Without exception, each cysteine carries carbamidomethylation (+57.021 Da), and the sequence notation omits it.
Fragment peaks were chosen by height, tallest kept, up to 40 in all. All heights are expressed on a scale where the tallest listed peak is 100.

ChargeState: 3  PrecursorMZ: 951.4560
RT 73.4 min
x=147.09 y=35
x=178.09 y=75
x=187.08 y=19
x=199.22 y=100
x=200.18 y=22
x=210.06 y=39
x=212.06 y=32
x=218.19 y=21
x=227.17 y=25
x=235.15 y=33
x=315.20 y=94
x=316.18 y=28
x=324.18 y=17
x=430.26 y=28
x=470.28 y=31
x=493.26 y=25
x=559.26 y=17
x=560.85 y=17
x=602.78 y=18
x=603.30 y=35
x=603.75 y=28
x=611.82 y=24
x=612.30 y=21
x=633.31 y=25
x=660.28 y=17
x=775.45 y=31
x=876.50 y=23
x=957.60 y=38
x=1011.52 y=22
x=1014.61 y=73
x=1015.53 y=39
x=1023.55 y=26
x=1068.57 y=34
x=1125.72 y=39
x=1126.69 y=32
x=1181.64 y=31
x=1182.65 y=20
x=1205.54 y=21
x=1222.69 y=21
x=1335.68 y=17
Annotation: 147.09 [y1], 470.28 [y3], 633.31 [y4], 957.60 [y7], 1014.61 [y8], 1011.52 [b10], 1068.57 [b11], 1222.69 [b13], 611.82 [b13++], 1335.68 [b14], 1205.54 [b13-NH3], 602.78 [b13-H2O++], 1015.53 [y8 isotope]
Peptide call: SLGPHSCSANGPGLYLVQGPNLYCYK
Certainty: 0.90
Mods: only the fixed ones
Elemental formula: C126H190N34O38S2
Share of listed intensity explained: 31%
Precursor neutral mass: 2851.346 Da
Order not fixed by the main ion series: S1-N10, P12-G13, Y15-Q18, P20-L22, C24-Y25

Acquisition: For digestion, trypsin was used. MS/MS fragmentation: HCD. Fragment m/z values are accurate only to about 0.5.